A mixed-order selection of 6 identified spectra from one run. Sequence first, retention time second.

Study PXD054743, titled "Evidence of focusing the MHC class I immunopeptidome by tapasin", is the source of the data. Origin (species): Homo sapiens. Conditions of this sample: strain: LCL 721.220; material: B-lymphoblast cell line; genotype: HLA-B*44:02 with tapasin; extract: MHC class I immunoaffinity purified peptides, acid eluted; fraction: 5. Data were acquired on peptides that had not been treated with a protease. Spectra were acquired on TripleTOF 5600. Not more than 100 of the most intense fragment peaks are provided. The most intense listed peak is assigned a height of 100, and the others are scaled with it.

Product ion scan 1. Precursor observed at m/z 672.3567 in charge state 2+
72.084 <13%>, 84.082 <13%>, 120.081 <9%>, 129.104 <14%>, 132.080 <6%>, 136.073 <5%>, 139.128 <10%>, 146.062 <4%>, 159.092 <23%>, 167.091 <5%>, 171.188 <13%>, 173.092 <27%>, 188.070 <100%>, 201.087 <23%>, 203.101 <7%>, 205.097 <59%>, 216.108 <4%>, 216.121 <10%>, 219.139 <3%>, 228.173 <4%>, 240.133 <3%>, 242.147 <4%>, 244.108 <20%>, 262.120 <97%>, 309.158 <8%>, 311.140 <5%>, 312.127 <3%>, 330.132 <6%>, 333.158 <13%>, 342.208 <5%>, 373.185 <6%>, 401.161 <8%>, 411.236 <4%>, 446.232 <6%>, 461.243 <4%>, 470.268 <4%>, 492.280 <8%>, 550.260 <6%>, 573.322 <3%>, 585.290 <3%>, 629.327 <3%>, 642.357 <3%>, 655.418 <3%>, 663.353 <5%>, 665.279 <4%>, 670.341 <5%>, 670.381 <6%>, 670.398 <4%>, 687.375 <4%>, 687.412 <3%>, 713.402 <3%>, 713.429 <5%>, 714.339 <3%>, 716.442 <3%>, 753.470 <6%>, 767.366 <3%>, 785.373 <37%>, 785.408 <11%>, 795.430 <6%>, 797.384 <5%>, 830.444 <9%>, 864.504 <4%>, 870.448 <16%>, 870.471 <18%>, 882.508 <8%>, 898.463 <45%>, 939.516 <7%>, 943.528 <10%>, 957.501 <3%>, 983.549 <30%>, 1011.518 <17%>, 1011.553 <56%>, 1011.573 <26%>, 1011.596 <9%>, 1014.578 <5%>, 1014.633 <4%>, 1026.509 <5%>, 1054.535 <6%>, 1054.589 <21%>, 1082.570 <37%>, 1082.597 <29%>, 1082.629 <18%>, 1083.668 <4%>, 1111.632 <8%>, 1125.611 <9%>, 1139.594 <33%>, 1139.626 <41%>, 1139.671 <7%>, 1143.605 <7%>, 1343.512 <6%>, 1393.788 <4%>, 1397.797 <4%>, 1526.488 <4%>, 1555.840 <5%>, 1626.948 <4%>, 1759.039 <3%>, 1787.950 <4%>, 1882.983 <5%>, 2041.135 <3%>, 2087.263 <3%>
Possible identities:
#1 AEEALRDLLAGW (99%)
What each peak is: 159.09 imm(W), 173.09 a2+, 201.09 b2+, 205.10 y1+, 244.11 y2-H2O+, 262.12 y2+, 330.13 b3+, 333.16 y3+, 401.16 b4+, 446.23 y4+, 470.27 internal EALR, 642.36 a6+, 663.35 precursor-H2O++, 670.34 b6+, 767.37 b7-H2O+, 785.37 b7+, 830.44 y7+, 870.47 a8+, 898.46 b8+, 943.53 y8+, 983.55 a9+, 1011.55 b9+, 1014.58 y9+, 1054.59 a10+, 1082.60 b10+, 1125.61 y10-H2O+, 1139.59 b11+, 1143.61 y10+
tR = 67.2 min

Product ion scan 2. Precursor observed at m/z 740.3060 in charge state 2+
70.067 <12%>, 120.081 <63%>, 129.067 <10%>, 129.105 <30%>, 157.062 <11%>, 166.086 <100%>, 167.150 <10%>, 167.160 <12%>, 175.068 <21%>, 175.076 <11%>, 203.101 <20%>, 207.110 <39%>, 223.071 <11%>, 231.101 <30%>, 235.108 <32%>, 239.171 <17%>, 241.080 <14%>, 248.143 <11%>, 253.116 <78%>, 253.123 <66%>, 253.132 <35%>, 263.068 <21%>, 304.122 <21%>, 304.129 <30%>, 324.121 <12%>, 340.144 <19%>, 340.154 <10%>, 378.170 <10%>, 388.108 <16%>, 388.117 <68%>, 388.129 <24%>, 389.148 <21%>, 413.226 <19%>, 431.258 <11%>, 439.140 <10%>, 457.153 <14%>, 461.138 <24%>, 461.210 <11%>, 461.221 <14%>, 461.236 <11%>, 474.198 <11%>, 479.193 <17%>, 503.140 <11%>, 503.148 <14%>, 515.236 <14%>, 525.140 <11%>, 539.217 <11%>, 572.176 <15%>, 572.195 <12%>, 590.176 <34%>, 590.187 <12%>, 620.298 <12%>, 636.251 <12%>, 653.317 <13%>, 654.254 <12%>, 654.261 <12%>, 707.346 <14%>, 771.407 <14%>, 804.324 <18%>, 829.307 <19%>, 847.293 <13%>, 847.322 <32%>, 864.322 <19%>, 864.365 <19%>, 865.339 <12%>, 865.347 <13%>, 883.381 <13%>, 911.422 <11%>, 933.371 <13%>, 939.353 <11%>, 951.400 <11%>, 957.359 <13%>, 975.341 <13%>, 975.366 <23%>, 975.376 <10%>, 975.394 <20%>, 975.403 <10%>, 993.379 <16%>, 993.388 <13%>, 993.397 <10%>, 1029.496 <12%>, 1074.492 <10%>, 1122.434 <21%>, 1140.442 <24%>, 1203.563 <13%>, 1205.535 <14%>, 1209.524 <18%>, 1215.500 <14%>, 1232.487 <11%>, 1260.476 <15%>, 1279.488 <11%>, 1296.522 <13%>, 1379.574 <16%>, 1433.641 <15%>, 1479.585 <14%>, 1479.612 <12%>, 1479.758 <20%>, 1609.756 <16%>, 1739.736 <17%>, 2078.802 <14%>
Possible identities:
#1 EEM[+15.9949]DSKEQFSSF (99%)
What each peak is: 120.08 imm(F), 166.09 y1+, 231.10 a2+, 235.11 y2-H2O+, 241.08 b2-H2O+, 253.12 y2+, 340.15 y3+, 388.12 b3-H2O+, 457.15 b4-CH4SO+, 503.15 b4-H2O+, 590.18 b5-H2O+, 847.32 b7-H2O+, 865.34 b7+, 975.38 b8-H2O+, 993.38 b8+, 1074.49 y9+, 1122.43 b9-H2O+, 1140.44 b9+, 1296.52 b11-H2O+, 1479.59 precursor+
tR = 36.3 min

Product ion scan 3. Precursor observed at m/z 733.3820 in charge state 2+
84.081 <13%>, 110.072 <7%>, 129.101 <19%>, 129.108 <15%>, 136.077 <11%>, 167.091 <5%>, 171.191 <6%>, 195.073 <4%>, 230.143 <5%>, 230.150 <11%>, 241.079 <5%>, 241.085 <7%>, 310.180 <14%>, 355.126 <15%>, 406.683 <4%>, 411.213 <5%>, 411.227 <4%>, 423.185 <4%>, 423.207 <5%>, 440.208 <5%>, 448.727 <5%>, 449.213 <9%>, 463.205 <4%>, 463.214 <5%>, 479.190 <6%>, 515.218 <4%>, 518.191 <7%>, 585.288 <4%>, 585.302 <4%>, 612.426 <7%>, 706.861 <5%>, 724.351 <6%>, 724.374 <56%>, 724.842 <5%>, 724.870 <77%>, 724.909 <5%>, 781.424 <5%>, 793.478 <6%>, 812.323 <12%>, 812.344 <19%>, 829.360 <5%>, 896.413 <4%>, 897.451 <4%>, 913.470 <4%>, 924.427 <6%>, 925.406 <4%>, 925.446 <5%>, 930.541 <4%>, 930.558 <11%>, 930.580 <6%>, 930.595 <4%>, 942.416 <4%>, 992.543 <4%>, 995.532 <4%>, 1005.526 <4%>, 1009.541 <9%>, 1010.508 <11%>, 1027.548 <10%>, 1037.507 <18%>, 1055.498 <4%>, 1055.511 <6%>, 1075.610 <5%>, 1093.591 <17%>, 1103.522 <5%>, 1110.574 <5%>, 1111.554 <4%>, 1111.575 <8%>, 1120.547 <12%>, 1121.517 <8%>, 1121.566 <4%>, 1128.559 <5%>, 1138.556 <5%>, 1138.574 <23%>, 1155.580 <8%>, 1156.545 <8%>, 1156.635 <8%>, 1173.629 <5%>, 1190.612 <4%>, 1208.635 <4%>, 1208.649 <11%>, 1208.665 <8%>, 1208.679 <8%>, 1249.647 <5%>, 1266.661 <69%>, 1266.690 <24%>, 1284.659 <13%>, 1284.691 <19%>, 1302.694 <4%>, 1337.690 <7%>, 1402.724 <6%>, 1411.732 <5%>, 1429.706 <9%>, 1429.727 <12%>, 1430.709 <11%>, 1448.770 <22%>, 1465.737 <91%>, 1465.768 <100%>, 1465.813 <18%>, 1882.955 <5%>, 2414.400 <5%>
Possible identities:
#1 QEDYHRLLTKY (99%)
What each peak is: 84.08 imm(K-NH3), 110.07 imm(H), 136.08 imm(Y), 241.08 b2-NH3+, 310.18 y2+, 355.13 b3-H2O+, 411.23 y3+, 463.21 b7-NH3++, 518.19 b4-H2O+, 724.37 precursor-H2O++, 724.87 precursor-NH3++, 793.48 y6+, 812.32 b6-NH3+, 829.36 b6+, 924.43 b7-H2O+, 925.41 b7-NH3+, 930.56 y7+, 1037.51 b8-H2O+, 1055.51 b8+, 1075.61 y8-H2O+, 1138.56 b9-H2O+, 1190.61 y9-H2O+, 1208.65 y9+, 1266.66 b10-H2O+, 1284.66 b10+, 1337.69 y10+
tR = 35.7 min

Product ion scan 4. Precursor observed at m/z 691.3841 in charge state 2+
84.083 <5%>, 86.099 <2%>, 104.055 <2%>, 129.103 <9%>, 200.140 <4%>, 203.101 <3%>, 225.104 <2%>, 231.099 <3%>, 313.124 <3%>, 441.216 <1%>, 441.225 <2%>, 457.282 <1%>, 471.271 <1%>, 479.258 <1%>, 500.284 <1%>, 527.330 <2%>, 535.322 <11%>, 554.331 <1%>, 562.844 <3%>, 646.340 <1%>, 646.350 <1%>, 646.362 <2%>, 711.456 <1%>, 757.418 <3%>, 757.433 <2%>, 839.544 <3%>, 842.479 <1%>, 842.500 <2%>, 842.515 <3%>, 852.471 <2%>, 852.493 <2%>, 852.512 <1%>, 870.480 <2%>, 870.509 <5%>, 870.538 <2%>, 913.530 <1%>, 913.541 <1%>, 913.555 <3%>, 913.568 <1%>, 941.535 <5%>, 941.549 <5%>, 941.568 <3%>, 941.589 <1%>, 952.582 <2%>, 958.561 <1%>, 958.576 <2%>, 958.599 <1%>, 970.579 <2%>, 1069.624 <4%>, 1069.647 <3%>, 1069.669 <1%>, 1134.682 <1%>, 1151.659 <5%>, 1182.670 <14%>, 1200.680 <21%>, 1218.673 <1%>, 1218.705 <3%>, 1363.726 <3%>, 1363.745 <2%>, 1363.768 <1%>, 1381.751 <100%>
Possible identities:
#1 TEIREKLAKMY (99%)
What each peak is: 86.10 imm(L/I), 104.06 imm(M), 203.10 a2+, 231.10 b2+, 313.12 y2+, 441.22 y3+, 471.27 b8++, 500.28 b4+, 527.33 internal IREK, 535.32 b9++, 757.42 b6+, 842.52 a7+, 852.49 b7-H2O+, 870.51 b7+, 941.54 b8+, 1069.65 b9+, 1151.66 y9+, 1182.67 b10-H2O+, 1200.68 b10+, 1381.75 precursor+
tR = 33.3 min

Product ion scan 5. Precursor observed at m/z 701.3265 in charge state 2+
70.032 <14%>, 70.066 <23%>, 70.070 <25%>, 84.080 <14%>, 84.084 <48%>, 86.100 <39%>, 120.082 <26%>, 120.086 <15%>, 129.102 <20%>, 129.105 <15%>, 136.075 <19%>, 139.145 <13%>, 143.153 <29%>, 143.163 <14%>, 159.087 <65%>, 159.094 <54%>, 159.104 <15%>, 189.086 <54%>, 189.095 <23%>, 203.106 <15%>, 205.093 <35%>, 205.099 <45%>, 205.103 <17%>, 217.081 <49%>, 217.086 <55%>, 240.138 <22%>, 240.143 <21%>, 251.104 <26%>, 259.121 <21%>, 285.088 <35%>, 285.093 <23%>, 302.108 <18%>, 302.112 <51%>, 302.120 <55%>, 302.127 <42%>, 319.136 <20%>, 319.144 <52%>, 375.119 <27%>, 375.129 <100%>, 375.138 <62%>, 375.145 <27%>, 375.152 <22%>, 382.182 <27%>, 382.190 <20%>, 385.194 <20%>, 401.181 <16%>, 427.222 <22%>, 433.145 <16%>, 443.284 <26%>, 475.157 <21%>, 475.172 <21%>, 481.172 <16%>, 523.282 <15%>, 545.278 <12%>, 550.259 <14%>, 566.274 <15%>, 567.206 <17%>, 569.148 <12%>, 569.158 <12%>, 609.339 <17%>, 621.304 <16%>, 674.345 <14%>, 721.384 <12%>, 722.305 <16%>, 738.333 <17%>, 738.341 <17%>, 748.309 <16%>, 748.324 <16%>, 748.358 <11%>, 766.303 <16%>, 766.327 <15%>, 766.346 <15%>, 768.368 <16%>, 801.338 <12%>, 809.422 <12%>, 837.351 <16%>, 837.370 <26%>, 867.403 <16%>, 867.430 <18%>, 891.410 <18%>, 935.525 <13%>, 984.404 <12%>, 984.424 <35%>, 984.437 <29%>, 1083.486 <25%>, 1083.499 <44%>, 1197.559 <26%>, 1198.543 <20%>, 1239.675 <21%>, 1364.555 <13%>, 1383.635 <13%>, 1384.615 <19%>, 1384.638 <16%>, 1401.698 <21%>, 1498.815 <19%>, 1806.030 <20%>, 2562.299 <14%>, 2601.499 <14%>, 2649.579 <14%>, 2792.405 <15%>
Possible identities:
#1 SEEEKYAFVNW (99%)
What each peak is: 120.08 imm(F), 136.08 imm(Y), 159.09 imm(W), 189.09 a2+, 205.10 y1+, 217.08 b2+, 302.11 y2-NH3+, 319.14 y2+, 375.15 b6-NH3++, 382.18 internal YAF, 401.18 y3-NH3+, 475.17 b4+, 550.26 internal EEKY, 738.34 a6+, 748.31 b6-H2O+, 766.33 b6+, 837.37 b7+, 984.44 b8+, 1083.50 b9+, 1197.56 b10+
tR = 52.4 min

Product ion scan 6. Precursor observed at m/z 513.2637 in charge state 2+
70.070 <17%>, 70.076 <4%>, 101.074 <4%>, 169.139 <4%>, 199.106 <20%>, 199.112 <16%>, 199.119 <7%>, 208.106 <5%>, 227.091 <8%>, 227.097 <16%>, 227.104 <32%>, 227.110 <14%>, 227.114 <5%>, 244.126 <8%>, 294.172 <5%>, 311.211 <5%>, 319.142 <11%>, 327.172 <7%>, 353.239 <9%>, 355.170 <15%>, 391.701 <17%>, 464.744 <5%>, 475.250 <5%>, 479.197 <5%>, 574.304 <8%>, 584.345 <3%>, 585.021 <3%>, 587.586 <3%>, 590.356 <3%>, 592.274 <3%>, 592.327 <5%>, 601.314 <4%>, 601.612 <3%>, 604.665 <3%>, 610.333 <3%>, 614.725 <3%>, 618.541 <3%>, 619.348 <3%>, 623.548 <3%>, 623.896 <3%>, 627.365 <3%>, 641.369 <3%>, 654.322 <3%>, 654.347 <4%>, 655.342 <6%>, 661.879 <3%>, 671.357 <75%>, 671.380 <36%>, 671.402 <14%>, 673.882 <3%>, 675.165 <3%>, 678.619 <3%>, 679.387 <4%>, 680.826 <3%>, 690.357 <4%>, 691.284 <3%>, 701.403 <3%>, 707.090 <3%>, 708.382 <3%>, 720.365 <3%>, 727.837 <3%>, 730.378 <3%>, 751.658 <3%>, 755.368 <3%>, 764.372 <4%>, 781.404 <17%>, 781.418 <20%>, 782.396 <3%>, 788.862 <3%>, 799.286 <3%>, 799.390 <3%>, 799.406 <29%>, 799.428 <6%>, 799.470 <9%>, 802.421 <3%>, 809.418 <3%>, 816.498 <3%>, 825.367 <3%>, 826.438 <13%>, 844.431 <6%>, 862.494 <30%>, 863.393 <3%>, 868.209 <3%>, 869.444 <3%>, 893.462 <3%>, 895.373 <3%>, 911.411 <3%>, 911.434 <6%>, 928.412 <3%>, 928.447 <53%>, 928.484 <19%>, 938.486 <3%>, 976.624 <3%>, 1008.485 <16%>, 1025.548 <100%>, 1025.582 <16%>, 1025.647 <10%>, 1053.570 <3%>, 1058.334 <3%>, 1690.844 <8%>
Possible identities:
#1 PEQPVRHY (99%)
What each peak is: 199.11 a2+, 227.10 b2+, 319.14 y2+, 327.17 a3+, 355.17 b3+, 391.70 y6-NH3++, 464.74 y7++, 475.25 y3+, 574.30 y4+, 654.35 y5-NH3+, 671.36 y5+, 690.36 b6-NH3+, 782.40 y6-NH3+, 799.43 y6+, 826.44 b7-H2O+, 844.43 b7+, 911.43 y7-NH3+, 928.45 y7+
tR = 21.3 min